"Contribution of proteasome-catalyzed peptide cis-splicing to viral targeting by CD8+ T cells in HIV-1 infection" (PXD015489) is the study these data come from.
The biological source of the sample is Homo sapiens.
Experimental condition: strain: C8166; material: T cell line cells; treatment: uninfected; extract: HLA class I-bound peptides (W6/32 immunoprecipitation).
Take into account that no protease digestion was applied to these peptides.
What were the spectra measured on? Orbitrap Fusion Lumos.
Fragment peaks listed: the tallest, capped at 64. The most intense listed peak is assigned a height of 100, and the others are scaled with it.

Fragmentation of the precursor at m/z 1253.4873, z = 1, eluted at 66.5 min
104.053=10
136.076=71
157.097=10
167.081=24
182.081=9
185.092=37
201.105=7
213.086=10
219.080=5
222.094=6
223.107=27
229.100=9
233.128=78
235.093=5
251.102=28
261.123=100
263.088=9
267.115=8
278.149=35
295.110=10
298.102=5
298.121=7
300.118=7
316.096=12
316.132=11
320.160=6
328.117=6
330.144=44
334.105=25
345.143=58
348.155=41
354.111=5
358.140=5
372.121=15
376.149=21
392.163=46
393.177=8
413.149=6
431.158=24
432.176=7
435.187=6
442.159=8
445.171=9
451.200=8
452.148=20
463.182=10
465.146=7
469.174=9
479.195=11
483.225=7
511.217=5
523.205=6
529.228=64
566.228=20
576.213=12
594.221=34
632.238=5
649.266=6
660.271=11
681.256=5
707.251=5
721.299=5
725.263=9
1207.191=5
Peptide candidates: {"MSDPYMPSYY": "high, 99%"}
Mods: none; Molecular formula: C57H76N10O18S2; Precursor mass error: +1.6 ppm; Bonds covered: 8 of 9; Taxon: Homo sapiens
Annotated peaks:
y1 182.081
y2 345.143
y3 432.176
y4 529.228
y5 660.271
b2 219.080
b3 334.105
b4 431.158
b5 594.221
b6 725.263
y4-H2O 511.217
b5-H2O 576.213
b6-H2O 707.251
a5 566.228
internal MPS-H2O 298.121
internal SDP 300.118
internal MPS 316.132
internal PSY-H2O 330.144
internal PSY 348.155
internal DPY 376.149
internal PYM 392.163
internal SDPY 463.182
internal YMPS 479.195
immonium M 104.053
immonium Y 136.076